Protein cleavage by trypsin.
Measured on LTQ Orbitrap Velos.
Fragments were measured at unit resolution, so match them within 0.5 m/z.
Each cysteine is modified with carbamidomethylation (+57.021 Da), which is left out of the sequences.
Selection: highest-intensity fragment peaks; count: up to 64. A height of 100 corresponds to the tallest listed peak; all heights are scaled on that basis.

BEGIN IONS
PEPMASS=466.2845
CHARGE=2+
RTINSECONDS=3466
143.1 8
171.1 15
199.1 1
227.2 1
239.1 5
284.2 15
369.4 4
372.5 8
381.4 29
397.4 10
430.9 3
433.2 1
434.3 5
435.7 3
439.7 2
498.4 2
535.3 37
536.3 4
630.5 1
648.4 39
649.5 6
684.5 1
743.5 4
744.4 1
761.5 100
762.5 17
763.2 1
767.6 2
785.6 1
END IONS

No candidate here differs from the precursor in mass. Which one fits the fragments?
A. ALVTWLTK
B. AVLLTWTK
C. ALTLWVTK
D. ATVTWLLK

Option B: AVLLTWTK. Looking at matched b and y ions, we get 5 for A, 12 for B, 3 for C and 2 for D.

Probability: 99%
Peaks accounted for:
y6	761.5
y5	648.4
y4	535.3
y6(2+)	381.4
y6 M+1	762.5
b3	284.2
b2	171.1
b4	397.4
a2	143.1
y6-H2O(2+)	372.5
y5 M+1	649.5
y3	434.3
y6-H2O	743.5
a4	369.4
y4 M+1	536.3
y7(2+)	430.9
b5	498.4
b7	785.6
b6	684.5